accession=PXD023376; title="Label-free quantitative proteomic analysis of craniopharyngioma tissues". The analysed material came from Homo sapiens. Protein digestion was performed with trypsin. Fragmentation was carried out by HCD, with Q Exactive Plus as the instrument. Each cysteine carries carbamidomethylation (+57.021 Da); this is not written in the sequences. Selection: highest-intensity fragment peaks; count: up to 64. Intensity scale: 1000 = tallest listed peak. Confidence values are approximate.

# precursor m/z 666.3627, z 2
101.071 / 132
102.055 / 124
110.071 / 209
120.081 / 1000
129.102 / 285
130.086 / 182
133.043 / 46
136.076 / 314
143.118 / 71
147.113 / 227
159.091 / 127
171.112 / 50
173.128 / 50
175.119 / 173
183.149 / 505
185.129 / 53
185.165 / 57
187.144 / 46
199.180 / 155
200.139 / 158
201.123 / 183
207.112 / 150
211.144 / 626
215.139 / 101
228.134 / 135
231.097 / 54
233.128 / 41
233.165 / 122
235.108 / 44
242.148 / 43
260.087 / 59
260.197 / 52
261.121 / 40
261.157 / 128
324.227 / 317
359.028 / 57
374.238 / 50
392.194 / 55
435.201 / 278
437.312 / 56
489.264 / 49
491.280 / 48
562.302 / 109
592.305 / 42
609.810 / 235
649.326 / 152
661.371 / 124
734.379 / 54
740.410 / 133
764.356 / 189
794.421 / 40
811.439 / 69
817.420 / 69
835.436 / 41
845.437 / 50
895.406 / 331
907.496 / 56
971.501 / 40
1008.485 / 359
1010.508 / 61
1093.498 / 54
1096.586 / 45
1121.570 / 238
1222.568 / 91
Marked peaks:
147.113 y1 +K
435.201 y3 +CQ
649.326 y5 +TI
764.356 y6 +D
895.406 y7 +M
1008.485 y8 +L
1121.570 y9 +L
609.810 y10^2+ +P
211.144 b2 +LP
324.227 b3 +L
437.312 b4 +L
129.102 y1-H2O
130.086 y1-NH3
183.149 a2
187.144 internal TI-CO
215.139 internal TI
101.071 immonium Q
133.043 immonium C(cam)
First choice: LPLLMDTICQK [very likely, 90%]
Modified residues: only the fixed ones
Molecular formula: C58H102N14O17S2
Precursor mass error: +9.0 ppm
Intensity explained: 47%
Bonds covered: 8 of 10
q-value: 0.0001
Protein match: Rho guanine nucleotide exchange factor 26 (ARHGEF26, Q96DR7)
Position in protein: 585-595
Precursor neutral mass: 1330.711 Da
Order not shown by the fragments: T7-I8, C9-Q10